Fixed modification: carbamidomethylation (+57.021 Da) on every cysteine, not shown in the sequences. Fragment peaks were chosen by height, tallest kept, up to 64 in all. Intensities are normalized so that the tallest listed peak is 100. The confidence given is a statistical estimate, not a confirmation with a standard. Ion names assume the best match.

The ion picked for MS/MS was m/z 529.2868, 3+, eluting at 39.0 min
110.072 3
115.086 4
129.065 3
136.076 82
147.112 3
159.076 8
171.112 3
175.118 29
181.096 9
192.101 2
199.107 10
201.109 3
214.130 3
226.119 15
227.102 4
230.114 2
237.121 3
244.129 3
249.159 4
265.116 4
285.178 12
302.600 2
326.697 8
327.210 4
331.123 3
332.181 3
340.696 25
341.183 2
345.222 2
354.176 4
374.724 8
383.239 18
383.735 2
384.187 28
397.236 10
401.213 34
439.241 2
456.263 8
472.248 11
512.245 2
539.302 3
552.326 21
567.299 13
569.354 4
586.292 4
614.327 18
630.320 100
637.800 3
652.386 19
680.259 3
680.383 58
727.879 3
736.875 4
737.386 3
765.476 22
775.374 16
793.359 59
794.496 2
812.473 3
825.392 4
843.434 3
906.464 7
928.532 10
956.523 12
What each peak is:
175.12  y1 +R
401.21  y3 +PE
201.11  y3 2+
472.25  y4 +A
630.32  y6 +TG
906.46  y8 +LY
736.88  y13 2+
171.11  b2 +IG
327.21  b3 +R
552.33  b5 +PQ
680.38  b6 +Q
340.70  b6 2+
397.24  b7 2+ +L
956.52  b8 +Y
384.19  y3-NH3
512.25  y5-NH3
775.37  y7-H2O
727.88  y13-H2O 2+
332.18  b6-NH3 2+
652.39  a6
928.53  a8
129.07  internal GA
159.08  internal TG
199.11  internal PE-CO
214.13  internal GR
226.12  internal PQ
227.10  internal PE
230.11  internal TGA
237.12  internal YT-CO
265.12  internal YT
354.18  internal PQQ
439.24  internal GRPQ
136.08  imm Y
ID: IGRPQQLYTGAPER
Chance of being right: 99%
Runners-up: n/a
Mods: none | Error: +0.8 ppm | Explained intensity: 69% | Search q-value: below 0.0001 | Residues whose order the peaks leave open: P4-Q5, T9-G10, P12-E13

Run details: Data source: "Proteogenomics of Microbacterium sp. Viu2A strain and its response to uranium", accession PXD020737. The sample is from Microbacterium sp. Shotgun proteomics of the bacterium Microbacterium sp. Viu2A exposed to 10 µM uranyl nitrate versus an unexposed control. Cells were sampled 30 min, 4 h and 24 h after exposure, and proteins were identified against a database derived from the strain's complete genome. Recorded for this sample: strain: Viu2A. Enzyme used for proteolysis: trypsin. Spectra from Q Exactive HF.